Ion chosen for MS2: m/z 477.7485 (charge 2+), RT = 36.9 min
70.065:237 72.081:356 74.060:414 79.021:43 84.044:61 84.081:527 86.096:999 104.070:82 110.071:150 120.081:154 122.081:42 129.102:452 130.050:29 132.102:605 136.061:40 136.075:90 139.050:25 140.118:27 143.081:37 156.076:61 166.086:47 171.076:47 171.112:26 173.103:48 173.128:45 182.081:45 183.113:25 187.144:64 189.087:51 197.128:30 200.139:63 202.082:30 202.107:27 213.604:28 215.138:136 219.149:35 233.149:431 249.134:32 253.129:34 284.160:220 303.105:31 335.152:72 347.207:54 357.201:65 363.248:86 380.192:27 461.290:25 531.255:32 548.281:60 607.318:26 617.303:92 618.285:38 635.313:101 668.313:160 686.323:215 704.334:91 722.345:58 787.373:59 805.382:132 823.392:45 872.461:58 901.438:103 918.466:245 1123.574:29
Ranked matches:
* KAFSNSSTL, 90%
* KAFNSSSTL, 10%
Modifications: none | Mass error: +0.7 ppm | Cleavages seen: 6 of 8 | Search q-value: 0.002 | Residues the ladder does not order: K1-A2, S4-N5
Interpreted peaks for the leading candidate: 132.102 [y1]; 233.149 [y2]; 200.139 [b2]; 347.207 [b3]; 548.281 [b5]; 635.313 [b6]; 722.345 [b7]; 823.392 [b8]; 215.138 [y2-H2O]; 183.113 [b2-NH3]; 531.255 [b5-NH3]; 617.303 [b6-H2O]; 618.285 [b6-NH3]; 704.334 [b7-H2O]; 805.382 [b8-H2O]; 607.318 [a6]; 74.060 [immonium T]; 84.081 [immonium K-NH3]; 86.096 [immonium L/I]; 120.081 [immonium F]

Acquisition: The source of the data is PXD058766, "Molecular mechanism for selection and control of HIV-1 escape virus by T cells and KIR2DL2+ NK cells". Organisms in this study: Homo sapiens and Human immunodeficiency virus 1. Recorded for this sample: strain: CD4.221-C*12:02; material: B lymphoblastoid cells; treatment: HIV-1 NL4-3 infection; genotype: virus wild type; time: 3 days post infection; extract: HLA class I peptides (W6/32 immunoprecipitation); fraction: odd fraction pool. Measurement was carried out with no protease digestion. Acquired on Q Exactive HF.